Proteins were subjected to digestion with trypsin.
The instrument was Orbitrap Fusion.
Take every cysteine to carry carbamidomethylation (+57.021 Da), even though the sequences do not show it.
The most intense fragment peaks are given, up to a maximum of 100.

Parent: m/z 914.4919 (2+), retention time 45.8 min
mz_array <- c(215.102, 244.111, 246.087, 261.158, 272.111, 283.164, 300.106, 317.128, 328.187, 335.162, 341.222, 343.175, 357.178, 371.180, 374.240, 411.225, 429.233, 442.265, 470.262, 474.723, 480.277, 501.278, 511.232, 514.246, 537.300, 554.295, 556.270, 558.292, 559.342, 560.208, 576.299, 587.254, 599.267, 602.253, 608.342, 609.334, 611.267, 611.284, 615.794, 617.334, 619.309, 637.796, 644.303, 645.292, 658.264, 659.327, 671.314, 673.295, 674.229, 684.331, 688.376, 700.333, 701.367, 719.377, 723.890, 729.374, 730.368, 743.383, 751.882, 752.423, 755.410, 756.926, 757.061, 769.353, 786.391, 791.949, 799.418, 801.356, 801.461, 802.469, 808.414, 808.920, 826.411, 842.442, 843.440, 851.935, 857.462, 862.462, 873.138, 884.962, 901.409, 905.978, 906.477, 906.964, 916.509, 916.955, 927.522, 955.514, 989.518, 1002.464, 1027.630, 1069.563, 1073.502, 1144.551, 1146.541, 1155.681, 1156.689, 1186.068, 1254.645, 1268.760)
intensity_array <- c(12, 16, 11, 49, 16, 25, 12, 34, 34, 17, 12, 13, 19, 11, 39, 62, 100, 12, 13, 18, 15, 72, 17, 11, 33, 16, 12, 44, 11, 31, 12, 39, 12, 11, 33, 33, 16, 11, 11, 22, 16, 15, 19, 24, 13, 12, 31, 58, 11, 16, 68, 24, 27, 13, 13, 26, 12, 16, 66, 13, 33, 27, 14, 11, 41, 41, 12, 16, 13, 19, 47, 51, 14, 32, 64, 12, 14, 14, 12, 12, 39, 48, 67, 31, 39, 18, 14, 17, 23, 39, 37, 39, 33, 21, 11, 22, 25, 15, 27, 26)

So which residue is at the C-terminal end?
It is lysine (K).

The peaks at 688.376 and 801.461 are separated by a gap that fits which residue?
Measured gap 113.085 versus residue mass 113.084: a match to leucine or isoleucine (L/I).

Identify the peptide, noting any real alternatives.
NMAQDIQLLIAHLGYK, probability 99%

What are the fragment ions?
480.277 → y4
617.334 → y5
688.376 → y6
801.461 → y7
1027.630 → y9
1155.681 → y10
1268.760 → y11
791.949 → y14^2
857.462 → y15^2
246.087 → b2
317.128 → b3
560.208 → b5
673.295 → b6
801.356 → b7
300.106 → b3-NH3
905.978 → precursor-NH3^2
906.477 → precursor-NH3^2+i
1156.689 → y10+i
Likely interfering peptide: DVLTFGQNLSFAYINK, charge 2, m/z 915.47; its peaks: b2 215.102, b3 328.187, y3 374.240, b4 429.233, y4 537.300, b5 576.299, y6 755.410, y7 842.442, y8 955.514, y9 1069.563, y11 1254.645